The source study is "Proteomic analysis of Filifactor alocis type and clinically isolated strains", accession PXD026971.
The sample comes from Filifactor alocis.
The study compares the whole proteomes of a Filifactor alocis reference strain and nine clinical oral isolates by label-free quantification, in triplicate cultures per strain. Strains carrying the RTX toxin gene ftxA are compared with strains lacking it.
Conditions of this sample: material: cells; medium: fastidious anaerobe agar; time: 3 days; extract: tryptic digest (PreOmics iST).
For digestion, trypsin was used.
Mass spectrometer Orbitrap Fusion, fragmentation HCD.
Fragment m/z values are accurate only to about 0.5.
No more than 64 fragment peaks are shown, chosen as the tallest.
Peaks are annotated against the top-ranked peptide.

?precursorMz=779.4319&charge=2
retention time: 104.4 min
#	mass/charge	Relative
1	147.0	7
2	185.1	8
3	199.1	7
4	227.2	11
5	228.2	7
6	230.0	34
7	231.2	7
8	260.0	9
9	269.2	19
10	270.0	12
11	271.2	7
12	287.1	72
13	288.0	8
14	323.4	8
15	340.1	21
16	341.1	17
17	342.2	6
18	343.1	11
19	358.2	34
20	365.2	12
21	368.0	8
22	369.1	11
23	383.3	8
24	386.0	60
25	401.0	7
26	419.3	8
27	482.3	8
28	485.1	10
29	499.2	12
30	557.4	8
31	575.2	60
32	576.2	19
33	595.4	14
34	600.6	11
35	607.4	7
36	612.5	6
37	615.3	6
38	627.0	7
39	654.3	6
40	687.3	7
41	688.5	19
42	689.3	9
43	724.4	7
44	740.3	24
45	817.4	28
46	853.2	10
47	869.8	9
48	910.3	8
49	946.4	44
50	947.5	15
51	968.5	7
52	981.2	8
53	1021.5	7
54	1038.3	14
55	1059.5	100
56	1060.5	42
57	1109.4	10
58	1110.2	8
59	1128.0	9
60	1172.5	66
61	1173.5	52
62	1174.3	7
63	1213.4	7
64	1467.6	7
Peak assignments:
147.0  y1 +K
365.2  y3 +FA
575.2  y5 +PI
688.5  y6 +L
817.4  y7 +E
946.4  y8 +E
1059.5  y9 +L
1172.5  y10 +I
230.0  b2 +DN
287.1  b3 +G
386.0  b4 +V
499.2  b5 +I
368.0  b4-H2O
369.1  b4-NH3
724.4  b7-NH3
853.2  b8-NH3
358.2  a4
576.2  y5 M+1
689.3  y6 M+1
947.5  y8 M+1
1060.5  y9 M+1
1173.5  y10 M+1
Likeliest peptide: DNGVILEELPIFAK
Certainty: 99%
Cleavages seen: 10 of 13; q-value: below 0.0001; Protein: serine-type D-Ala-D-Ala carboxypeptidase (HMPREF0389_00485, D6GSC8); Residues the ladder does not order: D1-N2, P10-I11, F12-A13